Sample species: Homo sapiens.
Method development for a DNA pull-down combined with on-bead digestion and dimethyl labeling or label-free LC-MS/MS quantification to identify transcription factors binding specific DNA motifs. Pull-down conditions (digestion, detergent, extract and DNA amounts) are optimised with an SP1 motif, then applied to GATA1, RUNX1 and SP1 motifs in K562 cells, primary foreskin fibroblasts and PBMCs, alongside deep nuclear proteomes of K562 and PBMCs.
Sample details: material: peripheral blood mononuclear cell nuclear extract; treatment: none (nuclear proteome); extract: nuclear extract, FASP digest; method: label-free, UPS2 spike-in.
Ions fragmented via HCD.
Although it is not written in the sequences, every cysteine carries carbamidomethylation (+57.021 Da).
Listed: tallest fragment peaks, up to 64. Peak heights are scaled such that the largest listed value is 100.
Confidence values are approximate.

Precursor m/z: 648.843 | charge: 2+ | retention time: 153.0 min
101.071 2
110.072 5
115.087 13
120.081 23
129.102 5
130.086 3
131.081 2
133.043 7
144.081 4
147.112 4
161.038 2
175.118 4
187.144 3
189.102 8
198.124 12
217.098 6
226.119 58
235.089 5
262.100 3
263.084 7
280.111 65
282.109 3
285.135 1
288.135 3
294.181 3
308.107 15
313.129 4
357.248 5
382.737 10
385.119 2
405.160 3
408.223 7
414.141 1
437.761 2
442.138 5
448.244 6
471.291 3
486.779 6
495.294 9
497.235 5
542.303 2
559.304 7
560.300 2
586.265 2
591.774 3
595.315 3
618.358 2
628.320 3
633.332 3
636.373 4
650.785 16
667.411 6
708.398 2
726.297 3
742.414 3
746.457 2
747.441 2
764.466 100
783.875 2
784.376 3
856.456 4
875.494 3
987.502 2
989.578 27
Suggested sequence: CFPQPPVNPLK, 99%
Mods: only the fixed ones
Molecular formula: C60H93N15O15S
Backbone bonds with an ion: 7 of 10
From protein: Integrin alpha-IIb (ITGA2B, P08514)
Organism: Homo sapiens
Measured neutral mass: 1295.671 Da
Explained peaks: 147.112: y(1), 357.248: y(3), 471.291: y(4), 667.411: y(6), 764.466: y(7), 382.737: y(7)^2, 989.578: y(9), 495.294: y(9)^2, 308.107: b(2), 405.160: b(3), 129.102: y(1)-18, 130.086: y(1)-17, 747.441: y(7)-17, 875.494: y(8)-17, 486.779: y(9)-17^2, 133.043: a(1), 280.111: a(2), 198.124: internal PQ-28, 226.119: internal PQ, 294.181: internal PPV, 408.223: internal PPVN, 618.358: internal PPVNPL, 633.332: internal PQPPVN, 101.071: immonium Q, 120.081: immonium F